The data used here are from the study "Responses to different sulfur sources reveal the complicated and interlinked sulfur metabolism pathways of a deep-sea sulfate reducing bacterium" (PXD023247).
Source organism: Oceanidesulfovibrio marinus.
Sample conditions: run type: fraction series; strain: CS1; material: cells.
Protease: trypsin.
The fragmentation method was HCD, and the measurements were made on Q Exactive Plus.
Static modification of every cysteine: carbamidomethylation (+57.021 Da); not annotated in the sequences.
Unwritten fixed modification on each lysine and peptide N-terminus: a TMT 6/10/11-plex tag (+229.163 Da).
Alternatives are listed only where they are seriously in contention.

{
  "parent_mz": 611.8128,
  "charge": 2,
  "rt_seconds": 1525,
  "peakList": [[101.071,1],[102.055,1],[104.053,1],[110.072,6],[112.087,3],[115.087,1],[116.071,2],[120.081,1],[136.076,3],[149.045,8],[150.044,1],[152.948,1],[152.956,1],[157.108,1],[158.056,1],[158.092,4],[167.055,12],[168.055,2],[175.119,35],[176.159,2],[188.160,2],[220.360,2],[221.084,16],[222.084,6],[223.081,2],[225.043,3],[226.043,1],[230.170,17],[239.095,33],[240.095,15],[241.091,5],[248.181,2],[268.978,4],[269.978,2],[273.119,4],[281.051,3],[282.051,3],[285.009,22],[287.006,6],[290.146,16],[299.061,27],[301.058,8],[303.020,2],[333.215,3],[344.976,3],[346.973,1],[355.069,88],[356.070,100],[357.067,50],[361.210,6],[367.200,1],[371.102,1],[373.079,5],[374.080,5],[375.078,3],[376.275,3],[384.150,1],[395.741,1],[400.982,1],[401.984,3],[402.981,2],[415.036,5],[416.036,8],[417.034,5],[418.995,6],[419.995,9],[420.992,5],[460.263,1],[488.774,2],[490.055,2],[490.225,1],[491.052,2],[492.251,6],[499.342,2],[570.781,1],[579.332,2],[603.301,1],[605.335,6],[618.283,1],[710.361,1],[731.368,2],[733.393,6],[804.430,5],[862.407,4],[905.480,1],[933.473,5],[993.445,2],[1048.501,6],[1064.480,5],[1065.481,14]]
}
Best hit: MMLQAEDR [99%]
Mods: only the fixed ones
Calculated mass: 1221.6049 Da
Precursor mass error: +5.0 ppm
Intensity explained: 20%
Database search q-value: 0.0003
Stretches of unproven order: none
Peak identities: immonium Q 101.071, immonium E 102.055, immonium M 104.053, immonium R-NH3 112.087, y(1)-H2O 157.108, y(1)-NH3 158.092, y(1) 175.119, intact tag 230.170, y(2)-NH3 273.119, y(2) 290.146, a(1) 333.215, b(1) 361.210, y(4) 490.225, b(2) 492.251, prec-NH3 2+ 603.301, b(3) 605.335, y(5) 618.283, y(6) 731.368, b(4) 733.393, b(5) 804.430, y(7) 862.407, a(6) 905.480, b(6) 933.473, b(7) 1048.501